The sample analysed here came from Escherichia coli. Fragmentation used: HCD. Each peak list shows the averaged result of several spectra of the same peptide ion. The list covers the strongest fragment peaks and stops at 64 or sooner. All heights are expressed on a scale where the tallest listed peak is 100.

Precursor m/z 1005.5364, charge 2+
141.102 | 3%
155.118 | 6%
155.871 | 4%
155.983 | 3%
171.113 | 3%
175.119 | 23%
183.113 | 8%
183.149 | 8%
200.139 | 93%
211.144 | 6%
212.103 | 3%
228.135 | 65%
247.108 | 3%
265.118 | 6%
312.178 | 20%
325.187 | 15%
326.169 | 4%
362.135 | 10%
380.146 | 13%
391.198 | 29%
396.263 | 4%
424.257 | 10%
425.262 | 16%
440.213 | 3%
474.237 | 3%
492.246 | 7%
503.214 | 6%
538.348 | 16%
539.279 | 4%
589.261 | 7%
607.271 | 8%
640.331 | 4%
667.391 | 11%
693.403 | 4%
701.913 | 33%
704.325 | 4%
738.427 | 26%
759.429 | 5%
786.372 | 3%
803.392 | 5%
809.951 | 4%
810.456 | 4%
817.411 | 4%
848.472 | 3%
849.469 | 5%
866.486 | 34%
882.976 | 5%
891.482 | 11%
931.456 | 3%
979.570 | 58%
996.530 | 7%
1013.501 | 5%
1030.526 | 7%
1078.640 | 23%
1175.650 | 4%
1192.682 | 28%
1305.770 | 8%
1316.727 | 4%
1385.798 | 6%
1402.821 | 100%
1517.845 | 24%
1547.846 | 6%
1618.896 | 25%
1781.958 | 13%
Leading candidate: N(deam)IYTDPLNVLQAELLHR
Match probability: 99%
Next best: none
Modified residues: deamidation on N1 | Theoretical neutral mass: 2009.0582 Da | Cleavages seen: 15 of 16 | Protein match: Phosphoenolpyruvate carboxylase (ppc, P00864) | Position in protein: 833-849 | Organism: Escherichia coli
What each peak is:
141.102 | 3% "?"
155.118 | 6% "?"
155.871 | 4% "?"
155.983 | 3% "?"
171.113 | 3% "?"
175.119 | 23% "y(1)+"
183.113 | 8% "?"
183.149 | 8% "internal PL-CO"
200.139 | 93% "internal LN-CO"
211.144 | 6% "internal PL"
212.103 | 3% "?"
228.135 | 65% "internal LN"
247.108 | 3% "internal YT-H2O"
265.118 | 6% "internal YT"
312.178 | 20% "y(2)+"
325.187 | 15% "internal PLN"
326.169 | 4% "internal DPL"
362.135 | 10% "internal YTD-H2O"
380.146 | 13% "internal YTD"
391.198 | 29% "?"
396.263 | 4% "?"
424.257 | 10% "internal PLNV"
425.262 | 16% "y(3)+"
440.213 | 3% "internal DPLN"
474.237 | 3% "?"
492.246 | 7% "?"
503.214 | 6% "?"
538.348 | 16% "y(4)+"
539.279 | 4% "?"
589.261 | 7% "?"
607.271 | 8% "?"
640.331 | 4% "?"
667.391 | 11% "y(5)+"
693.403 | 4% "y(12)-NH3++"
701.913 | 33% "y(12)++"
704.325 | 4% "?"
738.427 | 26% "y(6)+"
759.429 | 5% "y(13)++"
786.372 | 3% "?"
803.392 | 5% "?"
809.951 | 4% "y(14)++"
810.456 | 4% "y(14)++ isotope"
817.411 | 4% "?"
848.472 | 3% "y(7)-H2O+"
849.469 | 5% "?"
866.486 | 34% "y(7)+"
882.976 | 5% "y(15)-NH3++"
891.482 | 11% "y(15)++"
931.456 | 3% "?"
979.570 | 58% "y(8)+"
996.530 | 7% "precursor-H2O++"
1013.501 | 5% "b(9)-H2O+"
1030.526 | 7% "?"
1078.640 | 23% "y(9)+"
1175.650 | 4% "y(10)-NH3+"
1192.682 | 28% "y(10)+"
1305.770 | 8% "y(11)+"
1316.727 | 4% "?"
1385.798 | 6% "y(12)-NH3+"
1402.821 | 100% "y(12)+"
1517.845 | 24% "y(13)+"
1547.846 | 6% "?"
1618.896 | 25% "y(14)+"
1781.958 | 13% "y(15)+"